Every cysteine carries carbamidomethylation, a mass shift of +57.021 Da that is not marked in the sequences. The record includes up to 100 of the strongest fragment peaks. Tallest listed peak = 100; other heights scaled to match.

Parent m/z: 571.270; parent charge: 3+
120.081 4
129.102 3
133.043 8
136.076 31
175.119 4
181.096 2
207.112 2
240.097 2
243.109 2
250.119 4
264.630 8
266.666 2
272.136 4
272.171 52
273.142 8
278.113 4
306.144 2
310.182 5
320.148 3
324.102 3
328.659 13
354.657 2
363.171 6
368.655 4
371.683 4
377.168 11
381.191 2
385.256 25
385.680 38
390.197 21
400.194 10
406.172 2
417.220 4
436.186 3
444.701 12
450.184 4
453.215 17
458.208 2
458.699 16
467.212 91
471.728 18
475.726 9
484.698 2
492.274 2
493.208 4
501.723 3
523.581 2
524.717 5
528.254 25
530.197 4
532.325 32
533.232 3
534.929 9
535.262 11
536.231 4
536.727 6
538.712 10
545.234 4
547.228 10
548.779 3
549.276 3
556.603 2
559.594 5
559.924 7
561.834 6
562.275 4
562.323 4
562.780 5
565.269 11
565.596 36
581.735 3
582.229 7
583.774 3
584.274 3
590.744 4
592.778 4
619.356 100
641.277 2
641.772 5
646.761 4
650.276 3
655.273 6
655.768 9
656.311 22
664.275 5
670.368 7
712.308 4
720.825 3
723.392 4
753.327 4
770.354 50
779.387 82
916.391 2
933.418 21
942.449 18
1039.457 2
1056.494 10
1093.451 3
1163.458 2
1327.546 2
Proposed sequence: RDQQQNYCSFIPR - almost certain
Calculated monoisotopic mass: 1710.7896 Da; Intensity explained: 81%; Residues the ladder does not order: R1-D2
Peak labels: {"immonium F": 120.081, "immonium C(cam)": 133.043, "immonium Y": 136.076, "y1+": 175.119, "internal-QN": 243.109, "internal-NY-CO": 250.119, "b4++": 264.630, "y4++": 266.666, "b2+": 272.136, "y2+": 272.171, "internal-NY": 278.113, "y5++": 310.182, "b5-NH3++": 320.148, "internal-YC": 324.102, "b5++": 328.659, "b6-NH3++": 377.168, "y6-H2O++": 381.191, "y3+": 385.256, "b6++": 385.680, "y6++": 390.197, "b3+": 400.194, "internal-QNY": 406.172, "b7-H2O++": 458.208, "b7-NH3++": 458.699, "b7++": 467.212, "y7++": 471.728, "b4+": 528.254, "y4+": 532.325, "b8-NH3++": 538.712, "b8++": 547.228, "p-H2O+++": 565.269, "p-NH3+++": 565.596, "b9-H2O++": 581.735, "b9-NH3++": 582.229, "y9-H2O++": 583.774, "y9-H2O++ isotope": 584.274, "b9++": 590.744, "y9++": 592.778, "y5+": 619.356, "b10-H2O++": 655.273, "b10-NH3++": 655.768, "b5+": 656.311, "b10++": 664.275, "b11-NH3++": 712.308, "b11++": 720.825, "b6-NH3+": 753.327, "b6+": 770.354, "y6+": 779.387, "b7-NH3+": 916.391, "b7+": 933.418, "y7+": 942.449, "y8+": 1056.494, "b8+": 1093.451, "b9-NH3+": 1163.458, "b10+": 1327.546}

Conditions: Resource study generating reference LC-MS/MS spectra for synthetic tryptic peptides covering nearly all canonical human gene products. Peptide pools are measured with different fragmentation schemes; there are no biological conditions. The method of fragmentation was HCD. Origin: chemical peptide synthesis.